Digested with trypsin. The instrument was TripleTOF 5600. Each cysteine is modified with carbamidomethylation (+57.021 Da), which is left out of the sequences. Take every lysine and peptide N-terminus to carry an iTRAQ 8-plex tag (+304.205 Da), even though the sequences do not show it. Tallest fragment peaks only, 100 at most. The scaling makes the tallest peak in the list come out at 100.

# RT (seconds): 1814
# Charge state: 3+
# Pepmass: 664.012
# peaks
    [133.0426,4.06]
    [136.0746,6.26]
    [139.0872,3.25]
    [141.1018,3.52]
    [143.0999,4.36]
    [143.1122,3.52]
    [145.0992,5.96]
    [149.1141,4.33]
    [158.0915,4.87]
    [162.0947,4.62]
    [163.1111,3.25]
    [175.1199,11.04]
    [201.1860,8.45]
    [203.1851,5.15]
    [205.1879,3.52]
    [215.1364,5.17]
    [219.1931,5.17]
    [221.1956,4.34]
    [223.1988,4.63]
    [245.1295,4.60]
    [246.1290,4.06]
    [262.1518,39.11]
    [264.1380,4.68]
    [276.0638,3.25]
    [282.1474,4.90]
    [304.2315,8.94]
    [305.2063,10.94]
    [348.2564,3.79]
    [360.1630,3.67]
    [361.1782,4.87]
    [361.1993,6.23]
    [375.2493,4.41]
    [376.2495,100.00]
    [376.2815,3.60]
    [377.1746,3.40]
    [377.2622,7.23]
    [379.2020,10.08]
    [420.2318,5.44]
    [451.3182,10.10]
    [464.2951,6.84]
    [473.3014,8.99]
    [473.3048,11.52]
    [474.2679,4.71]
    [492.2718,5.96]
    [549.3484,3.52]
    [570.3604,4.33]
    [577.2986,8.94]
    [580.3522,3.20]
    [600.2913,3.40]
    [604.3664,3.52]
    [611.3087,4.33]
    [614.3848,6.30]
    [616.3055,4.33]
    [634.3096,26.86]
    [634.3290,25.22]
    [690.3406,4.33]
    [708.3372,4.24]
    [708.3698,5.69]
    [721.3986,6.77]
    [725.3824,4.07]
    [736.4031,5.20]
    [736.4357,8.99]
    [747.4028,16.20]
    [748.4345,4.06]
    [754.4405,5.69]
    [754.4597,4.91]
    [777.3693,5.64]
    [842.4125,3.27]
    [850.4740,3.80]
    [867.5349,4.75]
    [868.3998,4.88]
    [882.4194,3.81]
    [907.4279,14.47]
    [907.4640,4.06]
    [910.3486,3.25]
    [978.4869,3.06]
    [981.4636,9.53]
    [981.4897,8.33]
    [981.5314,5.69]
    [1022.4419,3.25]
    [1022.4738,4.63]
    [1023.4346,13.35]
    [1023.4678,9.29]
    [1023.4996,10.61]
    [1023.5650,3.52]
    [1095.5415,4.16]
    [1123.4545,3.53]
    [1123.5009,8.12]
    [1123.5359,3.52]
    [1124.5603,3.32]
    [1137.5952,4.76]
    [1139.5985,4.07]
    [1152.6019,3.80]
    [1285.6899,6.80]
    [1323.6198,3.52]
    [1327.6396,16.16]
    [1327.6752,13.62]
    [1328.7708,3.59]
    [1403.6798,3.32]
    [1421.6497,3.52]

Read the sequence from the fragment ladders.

The precursor has m/z 664.012 and charge 3+, which gives a neutral mass of 1989.014 Da.

We read the y series from the C-terminus, starting from water plus a proton (19.018):
y1 175.1199: +156.1021 = R
y2 262.1518: +87.0319 = S
y3 377.1746: +115.0228 = D
y5 577.2986: +200.1240 = a gap that fits L/I + S, or T + V (order open)
y6 634.3096: +57.0110 = G
y7 747.4028: +113.0932 = L/I
y8 907.4279: +160.0251 = C(+57.02)
y9 1022.4419: +115.0140 = D
y10 1123.5009: +101.0590 = T
y12 1323.6198: +200.1189 = a gap that fits L/I + S, or T + V (order open)
What remains between the final y ion and the whole peptide (MH+)? 666.40 = an unresolved gap

b series, N-terminal residue first, counted from a proton (1.007):
b1 376.2495: +375.2422 = A with the terminal +304.21
b2 473.3014: +97.0519 = P
b3 570.3604: +97.0590 = P
b5 754.4405: +184.0801 = a gap that fits P + S (order open)
b6 867.5349: +113.0944 = L/I

Between the cleavages of b 570.3604 and y 1323.6198, by the precursor mass: 97.05 = P
Between the cleavages of b 754.4405 and y 1323.6198, by the precursor mass: 87.03 = S

Putting the steps together: APPPSLTDCLG{200.1240}DSR. This is not a full sequence. Any L could be I.

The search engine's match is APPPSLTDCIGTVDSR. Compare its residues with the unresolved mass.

The gap of 200.1240 is TV, calculated 200.116.
Its calculated mass is 1989.014 Da, and the precursor gives 1989.014.

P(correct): 99%
Identified fragments: b1 (376.25); y2 (262.15); y6 (634.31); y7 (747.40); y8 (907.43); y1 (175.12); b2 (473.30); b5-H2O (736.44); y5 (577.30); y10 (1123.50); b5 (754.44); y1-NH3 (158.09); b6 (867.53); b3 (570.36); y6-H2O (616.31); imm(C(cam)) (133.04); a1 (348.26); y12 (1323.62); y3 (377.17); y9 (1022.44)